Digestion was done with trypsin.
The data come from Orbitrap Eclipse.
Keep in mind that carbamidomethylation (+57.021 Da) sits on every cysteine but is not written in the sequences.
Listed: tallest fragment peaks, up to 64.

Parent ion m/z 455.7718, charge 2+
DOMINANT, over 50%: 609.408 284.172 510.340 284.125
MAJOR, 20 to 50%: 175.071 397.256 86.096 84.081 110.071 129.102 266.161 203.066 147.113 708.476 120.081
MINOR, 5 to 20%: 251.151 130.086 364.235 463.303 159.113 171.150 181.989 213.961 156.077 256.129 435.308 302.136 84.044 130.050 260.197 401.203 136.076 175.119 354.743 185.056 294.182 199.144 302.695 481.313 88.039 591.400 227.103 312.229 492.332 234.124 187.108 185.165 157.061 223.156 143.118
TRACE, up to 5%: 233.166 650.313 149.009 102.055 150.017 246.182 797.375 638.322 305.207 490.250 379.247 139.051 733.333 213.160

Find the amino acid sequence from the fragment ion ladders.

Neutral mass 909.529 Da (precursor m/z 455.7718, 2+).

y ladder, starting at 19.018 for water plus a proton, read from the C-terminus:
y1 147.113: +128.095 = K
y2 284.172: +137.059 = H
y3 397.256: +113.084 = L/I
y4 510.340: +113.084 = L/I
y5 609.408: +99.068 = V
y6 708.476: +99.068 = V
From the last y ion up to MH+: 202.06 = tentatively A + M, or D + S, order unknown

The b series is read from the N-terminus and starts from a proton (1.007):
b2 203.066: +202.059 = tentatively A + M, or D + S, order unknown
b3 302.136: +99.070 = V
b4 401.203: +99.067 = V

Putting the steps together: [202.059 Da]VVLLHK. This is not a full sequence. Mass does not tell L from I, so L stands for either.

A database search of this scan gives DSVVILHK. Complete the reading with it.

202.059 = DS (calculated 202.059)
The whole peptide comes to 909.528 Da, against 909.529 measured.

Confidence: 0.99
Interpreted peaks: 609.408 -> y5; 284.172 -> y2; 510.340 -> y4; 284.125 -> b3-H2O; 175.071 -> a2; 397.256 -> y3; 86.096 -> Imm-L/I; 84.081 -> Imm-K-NH3; 110.071 -> Imm-H; 129.102 -> y1-H2O; 266.161 -> y2-H2O; 203.066 -> b2; 147.113 -> y1; 708.476 -> y6; 251.151 -> internal-LH; 130.086 -> y1-NH3; 364.235 -> internal-ILH; 463.303 -> internal-VILH; 159.113 -> internal-SV-CO; 171.150 -> internal-VV-CO; 302.136 -> b3; 401.203 -> b4; 354.743 -> y6 2+; 185.056 -> b2-H2O; 199.144 -> internal-VV; 88.039 -> a1; 312.229 -> internal-VVI; 492.332 -> y4-H2O; 187.108 -> internal-SV; 185.165 -> internal-VI-CO; 223.156 -> internal-LH-CO; 305.207 -> y5 2+; 379.247 -> y3-H2O; 213.160 -> internal-VI